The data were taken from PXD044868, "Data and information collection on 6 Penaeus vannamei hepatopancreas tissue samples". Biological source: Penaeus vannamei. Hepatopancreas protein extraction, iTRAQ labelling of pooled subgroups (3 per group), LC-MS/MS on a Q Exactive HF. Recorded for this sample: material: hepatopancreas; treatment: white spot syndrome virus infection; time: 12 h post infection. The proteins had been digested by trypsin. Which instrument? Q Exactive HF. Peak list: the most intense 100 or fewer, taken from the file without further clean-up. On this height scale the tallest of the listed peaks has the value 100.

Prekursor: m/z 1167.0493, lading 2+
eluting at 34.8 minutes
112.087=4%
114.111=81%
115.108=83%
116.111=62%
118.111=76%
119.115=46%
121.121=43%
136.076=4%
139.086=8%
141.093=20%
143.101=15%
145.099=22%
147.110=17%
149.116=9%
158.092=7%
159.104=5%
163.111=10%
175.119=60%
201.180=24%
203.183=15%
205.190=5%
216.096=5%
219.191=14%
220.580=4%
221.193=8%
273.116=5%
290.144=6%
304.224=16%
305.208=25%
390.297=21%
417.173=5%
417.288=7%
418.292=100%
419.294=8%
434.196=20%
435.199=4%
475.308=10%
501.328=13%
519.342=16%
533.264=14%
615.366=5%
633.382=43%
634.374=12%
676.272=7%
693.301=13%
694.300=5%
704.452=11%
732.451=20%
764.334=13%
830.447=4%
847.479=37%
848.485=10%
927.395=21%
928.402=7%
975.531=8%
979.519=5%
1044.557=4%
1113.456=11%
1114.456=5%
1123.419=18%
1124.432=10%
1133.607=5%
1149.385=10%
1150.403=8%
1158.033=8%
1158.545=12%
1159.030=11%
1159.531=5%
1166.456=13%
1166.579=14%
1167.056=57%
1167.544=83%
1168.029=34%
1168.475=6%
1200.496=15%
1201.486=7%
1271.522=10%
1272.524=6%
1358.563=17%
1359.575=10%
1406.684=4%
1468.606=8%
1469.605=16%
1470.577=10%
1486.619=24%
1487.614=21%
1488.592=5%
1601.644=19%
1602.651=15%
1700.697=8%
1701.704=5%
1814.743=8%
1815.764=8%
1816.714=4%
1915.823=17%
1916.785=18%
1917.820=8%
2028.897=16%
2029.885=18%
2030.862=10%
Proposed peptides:
- (itraq8)-LTNVDQSASGEYAC(cam)VGSDR (99%)
Chemical formula: C88[13C]7H153N28[15N]O37S
Mass error: -2.9 ppm
Explained intensity: 64%
Bond coverage: 16 of 18
From protein: Putative basement membrane-specific heparan sulfate proteoglycan core protein isoform X11 (C7M84_005268, A0A3R7SUV3)
Position in protein: 1248-1266
Observed mass: 2332.084 Da
Specificity: one end was not made by the enzyme
Stretches of unproven order: G10-E11, G16-S17
Interpreted peaks: 112.087: imm. R-NH3, 114.111: reporter, 115.108: reporter, 116.111: reporter, 118.111: reporter, 119.115: reporter, 121.121: reporter, 136.076: imm. Y, 158.092: y1-NH3, 175.119: y1, 216.096: int(TN), 273.116: y2-NH3, 290.144: y2, 390.297: a1, 417.173: y4-NH3, 418.292: b1, 419.294: b1 13C, 434.196: y4, 435.199: y4 13C, 501.328: b2-H2O, 519.342: b2, 533.264: y5, 615.366: b3-H2O, 633.382: b3, 676.272: y6-NH3, 693.301: y6, 694.300: y6 13C, 732.451: b4, 764.334: y7, 830.447: b5-NH3, 847.479: b5, 848.485: b5 13C, 927.395: y8, 928.402: y8 13C, 975.531: b6, 1044.557: b7-H2O, 1113.456: y10, 1114.456: y10 13C, 1133.607: b8, 1158.033: prec-H2O²⁺, 1158.545: prec-H2O²⁺ 13C, 1200.496: y11, 1271.522: y12, 1272.524: y12 13C, 1358.563: y13, 1359.575: y13 13C, 1406.684: b11, 1468.606: y14-H2O, 1469.605: y14-NH3, 1486.619: y14, 1487.614: y14 13C, 1601.644: y15, 1602.651: y15 13C, 1700.697: y16, 1701.704: y16 13C, 1814.743: y17, 1915.823: y18